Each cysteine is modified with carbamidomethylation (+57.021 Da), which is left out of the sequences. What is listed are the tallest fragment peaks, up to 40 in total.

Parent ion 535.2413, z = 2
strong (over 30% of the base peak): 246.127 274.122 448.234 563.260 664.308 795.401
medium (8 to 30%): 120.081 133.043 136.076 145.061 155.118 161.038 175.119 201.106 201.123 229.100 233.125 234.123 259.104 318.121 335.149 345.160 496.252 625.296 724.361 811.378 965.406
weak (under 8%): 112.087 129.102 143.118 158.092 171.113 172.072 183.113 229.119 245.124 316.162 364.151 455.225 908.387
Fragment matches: y1 175.119, y2 335.149, y3 448.234, y4 563.260, y5 664.308, y6 811.378, b2 145.061, b3 259.104, y1-NH3 158.092, y2-NH3 318.121, y7-NH3 908.387, int FTD 364.151, imm R-NH3 112.087, imm F 120.081, imm C(cam) 133.043
Suggested sequence: SGNFTDLCR
Conf.: very high
Mods: only the fixed ones; Monoisotopic mass: 1068.4658 Da; Mass error: +2.1 ppm; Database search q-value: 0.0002; Residues whose order the peaks leave open: S1-G2
Probably mixed in: CLAVEYASR, 2+, precursor 534.76. Ions: b2 274.122, b3 345.160, y4 496.252, y5 625.296, y6 724.361, y7 795.401

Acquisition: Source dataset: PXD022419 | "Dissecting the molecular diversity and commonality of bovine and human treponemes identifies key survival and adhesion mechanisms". Proteolysis: trypsin. These spectra were measured on Q Exactive.